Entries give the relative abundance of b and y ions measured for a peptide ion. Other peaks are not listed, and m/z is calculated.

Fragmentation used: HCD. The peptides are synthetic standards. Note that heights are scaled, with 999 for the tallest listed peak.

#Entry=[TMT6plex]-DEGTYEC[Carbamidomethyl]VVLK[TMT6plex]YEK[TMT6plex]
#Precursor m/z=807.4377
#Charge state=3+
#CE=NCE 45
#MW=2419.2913
m/z	Intensität	Zuordnung
1395.67	70	b10
1282.58	100	b9
1183.51	120	b8
1138.72	80	y5
1084.45	270	b7
1025.64	80	y4
924.41	420	b6
795.37	250	b5
668.38	250	y3
632.31	480	b4
531.26	250	b3
505.32	170	y2
474.24	330	b2
376.28	709	y1
345.20	999	b1

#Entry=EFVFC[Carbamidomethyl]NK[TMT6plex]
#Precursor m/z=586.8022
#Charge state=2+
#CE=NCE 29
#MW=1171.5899
m/z	Intensität	Zuordnung
896.49	180	y5
797.42	979	y4
650.35	999	y3
522.28	40	y6^2+
490.32	729	y2
399.21	320	y4^2+
376.28	340	y1
376.19	230	b3
277.12	799	b2

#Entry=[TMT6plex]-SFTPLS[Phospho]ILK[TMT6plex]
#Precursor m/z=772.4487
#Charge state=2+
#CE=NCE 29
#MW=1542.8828
m/z	Intensität	Zuordnung
1168.62	100	b8
1080.63	50	y7
979.58	270	y6
775.46	120	b5
769.44	80	y4
602.44	450	y3
565.32	999	b3
489.36	350	y2
464.27	340	b2
376.28	709	y1
317.20	250	b1

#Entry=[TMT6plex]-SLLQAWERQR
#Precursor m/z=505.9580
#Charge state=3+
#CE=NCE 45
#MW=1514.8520
m/z	Intensität	Zuordnung
1086.58	10	y8
973.50	30	y7
928.55	10	b6
845.44	30	y6
774.40	20	y5
742.47	80	b5
671.43	240	b4
600.34	20	y9^2+
588.32	30	y4
543.79	50	y8^2+
543.37	490	b3
487.25	20	y7^2+
430.29	999	b2
423.22	20	y6^2+
387.70	20	y5^2+
317.20	589	b1
303.18	170	y2
294.66	10	y4^2+
230.14	60	y3^2+
175.12	360	y1

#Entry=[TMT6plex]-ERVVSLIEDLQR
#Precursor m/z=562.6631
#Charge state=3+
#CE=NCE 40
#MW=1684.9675
m/z	Intensität	Zuordnung
1270.72	130	b9
1171.67	50	y10
1155.69	20	b8
1072.60	80	y9
1026.65	30	b7
973.53	180	y8
913.57	100	b6
886.50	110	y7
800.48	60	b5
773.42	250	y6
756.44	90	b11^2+
713.45	20	b4
692.41	60	b10^2+
664.39	50	y11^2+
660.33	380	y5
635.86	999	b9^2+
578.35	180	b8^2+
531.29	180	y4
515.31	20	b2
513.83	190	b7^2+
457.29	240	b6^2+
416.26	599	y3
400.75	140	b5^2+
359.21	100	b1
357.23	30	b4^2+
307.69	30	b3^2+
303.18	60	y2
266.15	10	y4^2+
258.16	260	b2^2+
175.12	719	y1

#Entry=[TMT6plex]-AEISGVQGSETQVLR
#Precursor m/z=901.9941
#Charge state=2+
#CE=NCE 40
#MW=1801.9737
m/z	Intensität	Zuordnung
1628.87	30	b14
1502.78	30	y14
1373.74	60	y13
1288.66	20	b11
1260.65	110	y12
1187.61	30	b10
1173.62	60	y11
1116.60	20	y10
1058.57	30	b9
1017.53	40	y9
971.54	50	b8
914.51	110	b7
889.47	70	y8
832.45	30	y7
786.46	250	b6
745.42	20	y6
687.39	420	b5
630.37	180	b4
616.38	190	y5
543.33	240	b3
515.33	190	y4
430.25	999	b2
387.27	70	y3
301.21	470	b1
288.20	90	y2
175.12	549	y1

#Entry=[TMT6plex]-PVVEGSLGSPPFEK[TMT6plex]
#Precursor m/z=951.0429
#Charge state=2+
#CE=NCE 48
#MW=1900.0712
m/z	Intensität	Zuordnung
1055.59	10	b9
968.56	50	b8
933.52	10	y6
911.54	20	b7
846.49	160	y5
798.46	160	b6
749.44	180	y4
711.42	140	b5
654.40	200	b4
652.39	60	y3
525.36	340	b3
505.32	140	y2
426.29	999	b2
376.28	450	y1
327.22	130	b1

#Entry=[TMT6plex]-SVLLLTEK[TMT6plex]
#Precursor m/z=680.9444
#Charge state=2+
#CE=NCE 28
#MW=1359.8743
m/z	Intensität	Zuordnung
856.57	70	b6
832.53	240	y5
755.52	300	b5
719.45	430	y4
642.44	679	b4
606.37	759	y3
529.35	999	b3
505.32	270	y2
416.27	999	b2
376.28	929	y1
317.20	689	b1